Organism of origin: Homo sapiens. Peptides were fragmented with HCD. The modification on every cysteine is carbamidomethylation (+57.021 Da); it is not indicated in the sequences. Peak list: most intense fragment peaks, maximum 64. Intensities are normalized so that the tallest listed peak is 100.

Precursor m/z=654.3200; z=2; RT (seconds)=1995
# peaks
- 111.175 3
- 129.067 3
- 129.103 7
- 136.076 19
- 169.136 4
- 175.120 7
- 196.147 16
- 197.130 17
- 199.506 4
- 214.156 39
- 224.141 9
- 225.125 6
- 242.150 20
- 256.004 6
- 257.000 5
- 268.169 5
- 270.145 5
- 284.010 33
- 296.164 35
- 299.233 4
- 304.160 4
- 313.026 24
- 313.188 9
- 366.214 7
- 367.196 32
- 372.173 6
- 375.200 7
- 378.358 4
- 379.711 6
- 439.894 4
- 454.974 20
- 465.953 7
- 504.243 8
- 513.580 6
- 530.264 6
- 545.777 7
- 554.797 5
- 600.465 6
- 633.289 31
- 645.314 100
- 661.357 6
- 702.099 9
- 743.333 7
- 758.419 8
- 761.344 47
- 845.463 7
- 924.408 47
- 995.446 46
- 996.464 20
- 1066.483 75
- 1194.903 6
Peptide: QLAAYQEEAER
Posterior probability: 0.99
Molecular formula: C55H86N16O21
Matched intensity: 69%
Backbone bonds with an ion: 9 of 10
Protein: Homer protein homolog 1 (HOMER1, Q86YM7)
Marked peaks: 175.120: y1 | 304.160: y2 | 375.200: y3 | 504.243: y4 | 633.289: y5 | 761.344: y6 | 924.408: y7 | 995.446: y8 | 1066.483: y9 | 242.150: b2 | 313.188: b3 | 743.333: y6-H2O | 372.173: y6-H2O²⁺ | 224.141: b2-H2O | 225.125: b2-NH3 | 296.164: b3-NH3 | 366.214: b4-H2O | 367.196: b4-NH3 | 530.264: b5-NH3 | 214.156: a2 | 645.314: precursor-H2O²⁺ | 136.076: imm Y